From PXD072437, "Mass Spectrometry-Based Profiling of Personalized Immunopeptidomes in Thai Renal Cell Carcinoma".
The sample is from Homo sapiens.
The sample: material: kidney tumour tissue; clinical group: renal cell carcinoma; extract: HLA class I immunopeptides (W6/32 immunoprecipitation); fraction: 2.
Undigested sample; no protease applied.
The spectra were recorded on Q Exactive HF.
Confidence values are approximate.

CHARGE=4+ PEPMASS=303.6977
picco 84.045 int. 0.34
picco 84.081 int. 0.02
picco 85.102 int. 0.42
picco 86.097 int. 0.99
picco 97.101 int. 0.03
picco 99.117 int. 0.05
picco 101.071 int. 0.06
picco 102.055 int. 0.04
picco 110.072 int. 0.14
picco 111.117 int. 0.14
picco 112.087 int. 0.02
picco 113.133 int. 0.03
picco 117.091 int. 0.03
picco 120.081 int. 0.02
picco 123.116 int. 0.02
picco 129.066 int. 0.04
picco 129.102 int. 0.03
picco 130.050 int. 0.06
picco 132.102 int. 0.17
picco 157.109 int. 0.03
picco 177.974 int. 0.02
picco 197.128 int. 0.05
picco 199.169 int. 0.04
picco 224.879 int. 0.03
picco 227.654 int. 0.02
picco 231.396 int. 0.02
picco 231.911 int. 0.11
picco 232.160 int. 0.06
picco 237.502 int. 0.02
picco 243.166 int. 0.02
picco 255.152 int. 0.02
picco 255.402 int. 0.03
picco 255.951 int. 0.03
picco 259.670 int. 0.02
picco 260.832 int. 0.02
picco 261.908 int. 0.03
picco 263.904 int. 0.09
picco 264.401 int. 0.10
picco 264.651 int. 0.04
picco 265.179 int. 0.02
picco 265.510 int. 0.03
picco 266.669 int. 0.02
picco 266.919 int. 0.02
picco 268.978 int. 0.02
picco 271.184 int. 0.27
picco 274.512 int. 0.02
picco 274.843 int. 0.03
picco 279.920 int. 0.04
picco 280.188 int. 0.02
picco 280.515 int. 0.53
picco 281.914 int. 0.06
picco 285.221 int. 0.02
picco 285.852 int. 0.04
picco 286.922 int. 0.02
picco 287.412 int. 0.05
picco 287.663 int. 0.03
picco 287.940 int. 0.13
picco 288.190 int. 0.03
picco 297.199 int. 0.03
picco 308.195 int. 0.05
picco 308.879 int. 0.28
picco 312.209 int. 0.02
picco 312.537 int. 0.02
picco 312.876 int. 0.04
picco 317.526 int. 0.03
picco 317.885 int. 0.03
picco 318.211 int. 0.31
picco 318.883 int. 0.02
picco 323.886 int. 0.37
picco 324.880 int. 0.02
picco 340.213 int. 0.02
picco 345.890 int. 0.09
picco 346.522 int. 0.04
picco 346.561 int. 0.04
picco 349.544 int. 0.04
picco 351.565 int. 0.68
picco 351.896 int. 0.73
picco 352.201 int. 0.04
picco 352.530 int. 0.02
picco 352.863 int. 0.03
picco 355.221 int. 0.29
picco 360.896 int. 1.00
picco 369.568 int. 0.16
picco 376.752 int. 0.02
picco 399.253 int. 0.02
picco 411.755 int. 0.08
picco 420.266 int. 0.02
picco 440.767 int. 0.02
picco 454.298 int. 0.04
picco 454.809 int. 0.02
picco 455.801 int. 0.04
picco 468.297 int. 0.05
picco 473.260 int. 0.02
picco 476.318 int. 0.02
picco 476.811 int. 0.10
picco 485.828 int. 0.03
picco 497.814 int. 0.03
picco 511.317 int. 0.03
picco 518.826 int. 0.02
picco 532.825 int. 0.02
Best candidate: RRKLRELQL
ID confidence: very low, 30%
Other possibilities: RRKIRELQL [very low, 30%]
The I/L forms fit the peaks equally well.
Annotated peaks (best match): imm. E-H2O 84.05 | imm. K-NH3 84.08 | imm. L/I 86.10 | imm. Q 101.07 | imm. E 102.06 | imm. R-NH3 112.09 | y1 132.10 | b2^2 157.11 | b5^3 237.50 | b6^3 280.52 | b7^3 318.21 | b8^3 360.90 | b6-NH3^2 411.76 | b6^2 420.27 | b7-NH3^2 468.30 | b7^2 476.81